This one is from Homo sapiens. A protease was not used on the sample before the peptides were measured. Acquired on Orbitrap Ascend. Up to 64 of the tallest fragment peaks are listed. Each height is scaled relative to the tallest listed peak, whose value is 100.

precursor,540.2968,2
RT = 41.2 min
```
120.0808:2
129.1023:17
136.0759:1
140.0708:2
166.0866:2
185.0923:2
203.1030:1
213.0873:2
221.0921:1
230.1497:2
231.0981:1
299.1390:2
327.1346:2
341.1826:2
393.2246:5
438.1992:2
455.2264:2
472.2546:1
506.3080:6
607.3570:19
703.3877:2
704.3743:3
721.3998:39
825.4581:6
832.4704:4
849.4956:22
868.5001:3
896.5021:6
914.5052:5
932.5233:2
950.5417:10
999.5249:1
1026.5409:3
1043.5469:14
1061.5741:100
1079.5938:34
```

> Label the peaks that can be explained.
120.0808: immonium F; 166.0866: y1; 203.1030: a2; 213.0873: b2-H2O; 230.1497: internal TK; 231.0981: b2; 341.1826: b3-H2O; 393.2246: y3; 455.2264: b4-H2O; 506.3080: y4; 607.3570: y5; 703.3877: y6-H2O; 704.3743: y6-NH3; 721.3998: y6; 825.4581: b7-H2O; 832.4704: y7-NH3; 849.4956: y7; 896.5021: b8-H2O; 914.5052: b8; 932.5233: y8-H2O; 950.5417: y8

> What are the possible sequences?
ETKNTLRAF [firm]

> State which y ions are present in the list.
y1, y3, y4, y5, y6, y7 and y8.

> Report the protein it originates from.
DNA mismatch repair protein Msh6 (MSH6, P52701), residues 332 to 340.

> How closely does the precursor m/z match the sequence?
Taking 540.2958 as the calculated m/z, the error equals +1.8 ppm.